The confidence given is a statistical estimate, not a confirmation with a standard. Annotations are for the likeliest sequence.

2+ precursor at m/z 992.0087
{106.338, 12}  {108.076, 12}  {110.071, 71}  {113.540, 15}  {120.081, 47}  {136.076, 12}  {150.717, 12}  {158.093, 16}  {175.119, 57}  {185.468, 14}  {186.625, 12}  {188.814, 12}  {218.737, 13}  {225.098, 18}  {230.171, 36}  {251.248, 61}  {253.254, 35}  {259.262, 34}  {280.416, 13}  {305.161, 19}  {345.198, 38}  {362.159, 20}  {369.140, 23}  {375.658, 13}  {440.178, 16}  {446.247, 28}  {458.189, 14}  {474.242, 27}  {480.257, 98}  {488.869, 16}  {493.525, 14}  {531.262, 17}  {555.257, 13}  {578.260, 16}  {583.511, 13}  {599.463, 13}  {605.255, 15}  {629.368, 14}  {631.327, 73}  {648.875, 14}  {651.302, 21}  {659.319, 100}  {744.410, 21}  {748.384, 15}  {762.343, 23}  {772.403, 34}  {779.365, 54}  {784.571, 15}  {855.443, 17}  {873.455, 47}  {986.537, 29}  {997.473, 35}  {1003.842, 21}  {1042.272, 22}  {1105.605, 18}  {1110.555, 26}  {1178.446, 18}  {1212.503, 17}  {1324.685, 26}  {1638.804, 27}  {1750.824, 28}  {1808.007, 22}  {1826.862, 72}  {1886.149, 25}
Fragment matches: y1 at 175.119; y4 at 480.257; y7 at 779.365; y9 at 997.473; y10 at 1110.555; y12 at 1324.685; y15 at 1638.804; b1 at 345.198; b2 at 474.242; b3 at 531.262; b4 at 659.319; b5 at 772.403; b6 at 873.455; b7 at 986.537; y1-NH3 at 158.093; y2-NH3 at 305.161; y5-NH3 at 578.260; y7-NH3 at 762.343; b6-H2O at 855.443; a2 at 446.247; a4 at 631.327; a5 at 744.410; internal-PSDSA at 458.189; internal-PSDSAF at 605.255; Imm-F at 120.081; cleaved tag at 230.171
Sequence: [+229.1629]-DEGQLTLFAPSDSAFR
Reliability: confident
Modifications: a TMT 6/10/11-plex tag on the N-terminus; Explained intensity: 54%; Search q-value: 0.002; Protein: Transforming growth factor-beta-induced protein (MGAL_10B071309, A0A8B6C1U1); Residues: 369-384; Taxon: Mytilus galloprovincialis; Measured neutral mass: 1982.003 Da; Residues whose order the peaks leave open: F8-A9, P10-D12, S13-F15

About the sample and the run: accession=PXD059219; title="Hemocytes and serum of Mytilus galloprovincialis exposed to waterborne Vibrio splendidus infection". The sample under study is from Mytilus galloprovincialis. Protease used: trypsin. Data were collected on LTQ Orbitrap Elite.